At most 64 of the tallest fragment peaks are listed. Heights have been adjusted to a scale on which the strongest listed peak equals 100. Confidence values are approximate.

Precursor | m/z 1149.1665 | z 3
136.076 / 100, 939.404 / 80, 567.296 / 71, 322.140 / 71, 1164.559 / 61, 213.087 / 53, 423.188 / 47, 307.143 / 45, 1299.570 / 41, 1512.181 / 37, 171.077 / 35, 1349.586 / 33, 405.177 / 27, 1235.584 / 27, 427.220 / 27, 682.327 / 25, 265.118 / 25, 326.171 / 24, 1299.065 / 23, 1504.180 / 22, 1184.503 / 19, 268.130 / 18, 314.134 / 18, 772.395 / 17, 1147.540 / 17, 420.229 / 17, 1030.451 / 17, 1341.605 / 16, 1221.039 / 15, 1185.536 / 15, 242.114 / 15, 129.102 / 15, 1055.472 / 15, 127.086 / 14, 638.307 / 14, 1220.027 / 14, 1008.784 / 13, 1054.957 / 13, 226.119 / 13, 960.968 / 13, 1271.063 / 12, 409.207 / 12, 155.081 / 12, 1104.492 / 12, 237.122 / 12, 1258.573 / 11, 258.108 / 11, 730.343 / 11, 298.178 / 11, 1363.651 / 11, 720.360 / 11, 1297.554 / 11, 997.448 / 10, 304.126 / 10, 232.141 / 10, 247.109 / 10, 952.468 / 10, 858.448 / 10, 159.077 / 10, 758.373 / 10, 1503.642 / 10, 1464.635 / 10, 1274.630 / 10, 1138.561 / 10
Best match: TGYTPDITGTAC[Carbamidomethyl]VDLNEC[Carbamidomethyl]NQAPKPC[Carbamidomethyl]N[Deamidated]FIC[Carbamidomethyl]K
Probability: 0.90
Error: -9.2 ppm
Source protein: Fibrillin-1 (Fbn1, Q61554)
Taxon: Mus musculus
Precursor neutral mass: 3444.478 Da
What each peak is:
136.076 / 100 "imm Y", 939.404 / 80 "y7", 567.296 / 71 "y4", 322.140 / 71 "b3", 1164.559 / 61 "y9", 213.087 / 53 "int(PD)", 423.188 / 47 "b4", 307.143 / 45 "y2", 1299.570 / 41 "y22++ 13C", 1512.181 / 37 "y26++", 171.077 / 35 "none", 1349.586 / 33 "y23++", 405.177 / 27 "b4-H2O", 1235.584 / 27 "y10", 427.220 / 27 "int(TPDI)", 682.327 / 25 "y5", 265.118 / 25 "int(YT)", 326.171 / 24 "int(PDI)", 1299.065 / 23 "y22++", 1504.180 / 22 "none", 1184.503 / 19 "y19++", 268.130 / 18 "none", 314.134 / 18 "int(TPD)", 772.395 / 17 "none", 1147.540 / 17 "y9-NH3", 420.229 / 17 "y3", 1030.451 / 17 "none", 1341.605 / 16 "none", 1221.039 / 15 "none", 1185.536 / 15 "none", 242.114 / 15 "none", 129.102 / 15 "y1-H2O", 1055.472 / 15 "none", 127.086 / 14 "none", 638.307 / 14 "none", 1220.027 / 14 "y20++", 1008.784 / 13 "none", 1054.957 / 13 "y17++", 226.119 / 13 "none", 960.968 / 13 "none", 1271.063 / 12 "none", 409.207 / 12 "none", 155.081 / 12 "none", 1104.492 / 12 "y18++", 237.122 / 12 "int(YT-CO)", 1258.573 / 11 "none", 258.108 / 11 "none", 730.343 / 11 "b7-H2O", 298.178 / 11 "none", 1363.651 / 11 "y11", 720.360 / 11 "none", 1297.554 / 11 "none", 997.448 / 10 "y16++", 304.126 / 10 "b3-H2O", 232.141 / 10 "none", 247.109 / 10 "int(YT-H2O)", 952.468 / 10 "none", 858.448 / 10 "none", 159.077 / 10 "b2", 758.373 / 10 "none", 1503.642 / 10 "y26-NH3++", 1464.635 / 10 "none", 1274.630 / 10 "none", 1138.561 / 10 "none"

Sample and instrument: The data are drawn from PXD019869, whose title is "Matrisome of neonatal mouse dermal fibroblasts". The analysed material came from Mus musculus. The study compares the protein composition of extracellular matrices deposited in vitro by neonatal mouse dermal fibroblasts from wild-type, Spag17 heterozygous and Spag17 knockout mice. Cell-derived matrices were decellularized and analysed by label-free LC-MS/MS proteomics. Proteins were cut into peptides with trypsin. Acquisition was done on LTQ Orbitrap Velos.